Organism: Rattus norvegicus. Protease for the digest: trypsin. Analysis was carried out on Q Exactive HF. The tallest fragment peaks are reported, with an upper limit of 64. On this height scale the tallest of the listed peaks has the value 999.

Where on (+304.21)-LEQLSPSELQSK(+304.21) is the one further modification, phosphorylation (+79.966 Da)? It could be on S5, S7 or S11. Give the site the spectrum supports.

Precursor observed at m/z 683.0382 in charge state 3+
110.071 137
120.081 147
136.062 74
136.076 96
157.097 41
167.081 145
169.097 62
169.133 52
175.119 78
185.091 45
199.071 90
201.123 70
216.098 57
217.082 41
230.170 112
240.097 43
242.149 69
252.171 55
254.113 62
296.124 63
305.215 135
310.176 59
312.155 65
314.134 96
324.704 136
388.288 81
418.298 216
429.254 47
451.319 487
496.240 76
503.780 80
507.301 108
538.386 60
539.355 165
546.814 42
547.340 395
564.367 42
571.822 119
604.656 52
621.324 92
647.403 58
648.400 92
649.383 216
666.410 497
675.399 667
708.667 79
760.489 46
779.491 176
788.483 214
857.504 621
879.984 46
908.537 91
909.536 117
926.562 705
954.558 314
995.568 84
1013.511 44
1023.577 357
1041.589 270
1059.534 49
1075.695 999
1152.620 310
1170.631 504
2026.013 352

Site: S5. Peptide: (+304.21)-LEQLS(+79.97)PSELQSK(+304.21). For y7^2 at 546.814 and y6 at 995.568, S5 gives a match and placement on S7 gives none. What is seen for y3 at 666.410, y4 at 779.491 and y5 at 908.537 fits S5 and does not fit S11.

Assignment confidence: almost certain, 99%
Marked peaks:
451.319,y1
666.410,y3
779.491,y4
908.537,y5
995.568,y6
546.814,y7^2
418.298,b1
547.340,b2
675.399,b3
788.483,b4
648.400,y3-H2O
649.383,y3-NH3
324.704,y3-H2O^2
857.504,b5-H3PO4
954.558,b6-H3PO4
1041.589,b7-H3PO4
1170.631,b8-H3PO4
647.403,a3
760.489,a4
157.097,int PS-CO
167.081,int PS-H2O
185.091,int PS
199.071,int SE-H2O
216.098,int QS
217.082,int SE
242.149,int QL
296.124,int PSE-H2O
314.134,int PSE
305.215,tag ion